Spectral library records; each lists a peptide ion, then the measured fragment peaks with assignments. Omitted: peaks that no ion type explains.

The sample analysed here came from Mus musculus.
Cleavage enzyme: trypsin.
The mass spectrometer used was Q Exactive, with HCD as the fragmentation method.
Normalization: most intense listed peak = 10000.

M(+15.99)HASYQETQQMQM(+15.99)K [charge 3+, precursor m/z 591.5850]
129.103 ... 4823 y1-H2O
130.086 ... 2201 y1-NH3
136.076 ... 7946 Y immonium
147.113 ... 4044 y1
212.104 ... 2050 TQ-H2O internal
213.087 ... 3185 b4-H2O++
221.105 ... 3640 b2-CH4SO
230.114 ... 4059 TQ internal
230.150 ... 2229 y2-CH4SO
260.107 ... 2400 QM internal
285.102 ... 8721 b2
292.139 ... 2271 b3-CH4SO
294.148 ... 7111 y2
356.139 ... 9217 b3
367.650 ... 3093 b6++
388.165 ... 1793 QQM internal
422.207 ... 3096 y3
425.160 ... 3087 b4-H2O
432.172 ... 2440 b7++
443.171 ... 8450 b4
473.691 ... 2022 b8-H2O++
482.699 ... 2327 b8++
489.250 ... 5000 y4-CH4SO
553.248 ... 9014 y4
578.241 ... 3070 a5
588.224 ... 8405 b5-H2O
606.235 ... 8405 b5
617.310 ... 4150 y5-CH4SO
664.282 ... 6272 y5-NH3
670.296 ... 2263 b6-CH4SO
681.307 ... 6723 y5
734.294 ... 10000 b6
745.368 ... 2570 y6-CH4SO
792.339 ... 4451 y6-NH3
799.337 ... 1992 b7-CH4SO
809.366 ... 4439 y6
863.336 ... 7581 b7
910.412 ... 3984 y7
946.376 ... 2227 b8-H2O
975.459 ... 1716 y8-CH4SO
1039.460 ... 1563 y8
Match confidence: firm, 99%

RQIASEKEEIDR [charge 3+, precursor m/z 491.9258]
102.055 ... 2947 E immonium
112.087 ... 788 R-NH3 immonium
157.109 ... 870 y1-H2O
158.093 ... 655 y1-NH3
175.119 ... 6860 y1
235.146 ... 769 b4++
240.134 ... 2742 EK-H2O internal
241.082 ... 512 EE-H2O internal
258.145 ... 594 EK internal
259.093 ... 474 EE internal
273.120 ... 817 y2-NH3
285.168 ... 1024 b2
290.147 ... 1951 y2
370.257 ... 1063 a3
386.205 ... 455 y3-NH3
386.697 ... 1218 y6-NH3++
395.209 ... 2009 y6++
398.252 ... 2233 b3
403.230 ... 3722 y3
441.294 ... 858 a4
462.749 ... 2100 b8-H2O++
469.289 ... 3222 b4
471.754 ... 2438 b8++
485.924 ... 3138 precursor-H2O+++
486.257 ... 3981 precursor-NH3+++
503.246 ... 402 y8++
514.266 ... 768 y4-H2O
528.328 ... 729 a5
532.273 ... 6686 y4
536.277 ... 804 b9++
538.312 ... 1285 b5-H2O
556.321 ... 3367 b5
643.305 ... 1747 y5-H2O
650.331 ... 1021 b11++
657.369 ... 3320 a6
661.316 ... 10000 y5
667.353 ... 750 b6-H2O
668.342 ... 555 b6-NH3
685.363 ... 8129 b6
789.411 ... 1847 y6
813.461 ... 1467 b7
1005.483 ... 552 y8
Match confidence: firm, 99%

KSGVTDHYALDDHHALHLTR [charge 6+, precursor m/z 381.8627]
175.119 ... 3315 y1
198.123 ... 1118 b2-H2O
199.108 ... 1017 b2-NH3
209.103 ... 2081 HA internal
216.134 ... 1613 b2
223.156 ... 908 LH-CO internal
225.099 ... 1609 DH-CO internal
251.150 ... 1630 LH internal
253.093 ... 5630 DH internal
255.145 ... 1285 b3-H2O
256.128 ... 1289 b3-NH3
263.658 ... 4583 y4++
273.157 ... 4182 b3
275.125 ... 970 HH internal
276.167 ... 4519 y2
301.130 ... 1636 HY internal
322.187 ... 1092 HAL internal
328.854 ... 3855 y8+++
336.130 ... 1702 TDH-H2O internal
346.162 ... 867 HHA internal
354.140 ... 3123 TDH internal
355.719 ... 1290 y6++
367.198 ... 2201 y9+++
372.223 ... 1515 b4
389.251 ... 10000 y3
405.539 ... 1279 y10+++
416.156 ... 1520 DHY internal
424.249 ... 5771 y7++
443.236 ... 831 y11+++
459.246 ... 1166 HHAL internal
487.192 ... 1376 DHYA internal
492.778 ... 2593 y8++
517.203 ... 1174 TDHY internal
526.310 ... 5210 y4
550.290 ... 1085 y9++
598.800 ... 1011 y10-H2O++
607.804 ... 1958 y10++
639.395 ... 3174 y5
664.347 ... 1660 y11++
699.866 ... 1732 y12++
710.431 ... 5698 y6
847.489 ... 2474 y7
Match confidence: firm, 99%